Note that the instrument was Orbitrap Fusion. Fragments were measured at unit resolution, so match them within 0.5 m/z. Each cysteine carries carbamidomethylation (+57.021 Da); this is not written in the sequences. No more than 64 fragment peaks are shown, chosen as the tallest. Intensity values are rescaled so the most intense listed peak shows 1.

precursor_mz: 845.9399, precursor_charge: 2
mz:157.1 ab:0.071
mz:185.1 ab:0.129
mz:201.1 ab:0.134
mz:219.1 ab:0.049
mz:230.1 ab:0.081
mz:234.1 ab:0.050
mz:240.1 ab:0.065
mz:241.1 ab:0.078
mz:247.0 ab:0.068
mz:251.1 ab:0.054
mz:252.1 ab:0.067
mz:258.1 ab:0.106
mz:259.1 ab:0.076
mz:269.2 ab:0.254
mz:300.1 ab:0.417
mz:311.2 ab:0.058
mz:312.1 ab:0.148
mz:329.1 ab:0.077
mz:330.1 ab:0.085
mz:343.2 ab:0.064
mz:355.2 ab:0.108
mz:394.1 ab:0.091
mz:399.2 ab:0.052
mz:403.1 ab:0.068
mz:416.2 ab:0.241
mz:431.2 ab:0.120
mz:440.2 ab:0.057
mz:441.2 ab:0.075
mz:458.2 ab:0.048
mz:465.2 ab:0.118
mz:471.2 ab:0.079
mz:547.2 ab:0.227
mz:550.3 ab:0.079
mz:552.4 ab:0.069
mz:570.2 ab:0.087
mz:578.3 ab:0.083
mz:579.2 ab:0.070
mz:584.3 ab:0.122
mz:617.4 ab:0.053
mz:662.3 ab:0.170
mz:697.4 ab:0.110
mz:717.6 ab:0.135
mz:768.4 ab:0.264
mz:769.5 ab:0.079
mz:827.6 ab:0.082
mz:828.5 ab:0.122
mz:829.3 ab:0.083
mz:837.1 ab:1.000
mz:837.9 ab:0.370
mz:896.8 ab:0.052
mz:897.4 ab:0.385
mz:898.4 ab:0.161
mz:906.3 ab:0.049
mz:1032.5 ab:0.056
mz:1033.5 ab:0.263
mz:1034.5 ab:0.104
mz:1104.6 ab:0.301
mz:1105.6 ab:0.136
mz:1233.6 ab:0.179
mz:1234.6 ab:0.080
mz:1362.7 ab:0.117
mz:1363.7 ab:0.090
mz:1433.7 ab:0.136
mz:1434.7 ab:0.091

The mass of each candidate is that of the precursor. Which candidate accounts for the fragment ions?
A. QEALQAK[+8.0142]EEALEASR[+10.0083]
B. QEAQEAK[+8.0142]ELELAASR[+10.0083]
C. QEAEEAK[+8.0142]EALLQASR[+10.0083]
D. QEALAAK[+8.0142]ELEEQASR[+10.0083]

Candidate C. b and y ions matched: 10 for A, 13 for B, 18 for C and 9 for D.

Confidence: firm
Peak identities:
mz,ion
185.1,y1+
230.1,a2+
240.1,b2-H2O+
241.1,b2-NH3+
258.1,b2+
311.2,b3-H2O+
312.1,b3-NH3+
329.1,b3+
343.2,y3+
440.2,b4-H2O+
441.2,b4-NH3+
458.2,b4+
471.2,y4+
570.2,b5-NH3+
584.3,y5+
617.4,y11++
697.4,y6+
717.6,y13++
768.4,y7+
769.5,y7+ M+1
837.1,precursor-H2O++
837.9,precursor-NH3++
897.4,y8+
898.4,y8+ M+1
906.3,b8-NH3+
1033.5,y9+
1034.5,y9+ M+1
1104.6,y10+
1105.6,y10+ M+1
1233.6,y11+
1234.6,y11+ M+1
1362.7,y12+
1363.7,y12+ M+1
1433.7,y13+
1434.7,y13+ M+1